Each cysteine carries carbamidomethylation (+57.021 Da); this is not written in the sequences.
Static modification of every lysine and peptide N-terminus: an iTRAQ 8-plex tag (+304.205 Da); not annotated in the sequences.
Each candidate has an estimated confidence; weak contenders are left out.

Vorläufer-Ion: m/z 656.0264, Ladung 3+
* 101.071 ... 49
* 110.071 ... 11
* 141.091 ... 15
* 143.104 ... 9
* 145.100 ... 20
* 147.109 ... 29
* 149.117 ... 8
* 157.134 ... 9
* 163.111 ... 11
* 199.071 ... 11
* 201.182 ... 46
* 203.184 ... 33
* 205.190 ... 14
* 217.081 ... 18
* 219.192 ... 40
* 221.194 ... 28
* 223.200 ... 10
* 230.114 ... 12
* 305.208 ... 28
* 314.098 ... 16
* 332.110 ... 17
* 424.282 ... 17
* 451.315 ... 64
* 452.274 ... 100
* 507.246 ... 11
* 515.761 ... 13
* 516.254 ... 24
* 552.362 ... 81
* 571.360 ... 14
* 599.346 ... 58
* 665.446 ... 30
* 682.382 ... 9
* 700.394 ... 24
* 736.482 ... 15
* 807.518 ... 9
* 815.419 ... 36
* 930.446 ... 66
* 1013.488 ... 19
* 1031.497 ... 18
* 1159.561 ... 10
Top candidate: FFTDDTQAALTK - 99%
Calculated mass: 1965.0669 Da; Bond coverage: 11 of 11; Measured neutral mass: 1965.057 Da
Ion assignments: 452.274 b1; 552.362 y2; 930.446 b5; 451.315 y1; 599.346 b2; 101.071 imm. Q; 815.419 b4; 665.446 y3; 305.208 intact tag; 700.394 b3; 1013.488 b6-H2O; 217.081 int(TD); 1031.497 b6; 424.282 a1; 736.482 y4; 230.114 int(TQ); 199.071 int(TD-H2O); 807.518 y5; 682.382 b3-H2O

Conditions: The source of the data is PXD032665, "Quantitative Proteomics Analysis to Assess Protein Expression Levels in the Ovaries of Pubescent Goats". The sample was prepared from Capra hircus. Cleaved with trypsin. Analysis was carried out on Q Exactive HF.